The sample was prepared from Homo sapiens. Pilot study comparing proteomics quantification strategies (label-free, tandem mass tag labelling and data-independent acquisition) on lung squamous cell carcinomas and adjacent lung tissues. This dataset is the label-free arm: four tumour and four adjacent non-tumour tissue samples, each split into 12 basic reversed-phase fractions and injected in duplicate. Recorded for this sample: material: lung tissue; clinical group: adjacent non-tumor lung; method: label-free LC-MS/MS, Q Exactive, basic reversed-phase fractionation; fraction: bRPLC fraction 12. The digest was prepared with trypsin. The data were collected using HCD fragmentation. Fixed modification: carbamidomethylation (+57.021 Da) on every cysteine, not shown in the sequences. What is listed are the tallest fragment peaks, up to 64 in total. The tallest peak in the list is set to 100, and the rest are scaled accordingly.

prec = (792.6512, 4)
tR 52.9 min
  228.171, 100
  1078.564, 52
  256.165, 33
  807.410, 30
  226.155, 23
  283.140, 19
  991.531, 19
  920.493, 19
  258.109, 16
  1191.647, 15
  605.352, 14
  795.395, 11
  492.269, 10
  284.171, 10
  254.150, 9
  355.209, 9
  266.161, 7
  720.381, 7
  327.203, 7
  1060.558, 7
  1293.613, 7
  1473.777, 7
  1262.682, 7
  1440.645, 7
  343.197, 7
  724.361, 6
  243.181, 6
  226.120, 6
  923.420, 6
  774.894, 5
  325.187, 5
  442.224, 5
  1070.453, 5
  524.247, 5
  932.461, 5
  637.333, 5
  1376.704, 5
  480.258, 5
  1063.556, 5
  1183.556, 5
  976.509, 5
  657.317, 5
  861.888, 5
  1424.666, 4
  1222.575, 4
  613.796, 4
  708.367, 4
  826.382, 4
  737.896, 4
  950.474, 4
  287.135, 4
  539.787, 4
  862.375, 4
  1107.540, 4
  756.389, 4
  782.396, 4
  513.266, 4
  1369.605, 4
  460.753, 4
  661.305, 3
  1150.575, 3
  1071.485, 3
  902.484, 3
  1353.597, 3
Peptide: [+43.0058]-KVADALTNAVAHVDDMPNALSALSDLHAHK 90%
Modifications: carbamylation on the N-terminus | Chemical formula: C135H219N41O45S | Monoisotopic mass: 3166.5829 Da | Precursor error: -2.3 ppm | From protein: Hemoglobin subunit alpha (HBA1, P69905) | Protein positions: 62-91 | Measured neutral mass: 3166.576 Da
Peak annotations: a2 243.181, b2-NH3 254.150, int ADA 258.109, y2-H2O 266.161, int PNA 283.140, y2 284.171, int TNA 287.135, b3-NH3 325.187, int ALSA 343.197, y3 355.209, y8++ 460.753, y4 492.269, y10++ 539.787, y5 605.352, y6 720.381, b15++ 782.396, y7 807.410, y8-H2O 902.484, y8 920.493, y9 991.531, y10-H2O 1060.558, y10 1078.564, y11 1191.647, y12 1262.682, y14 1473.777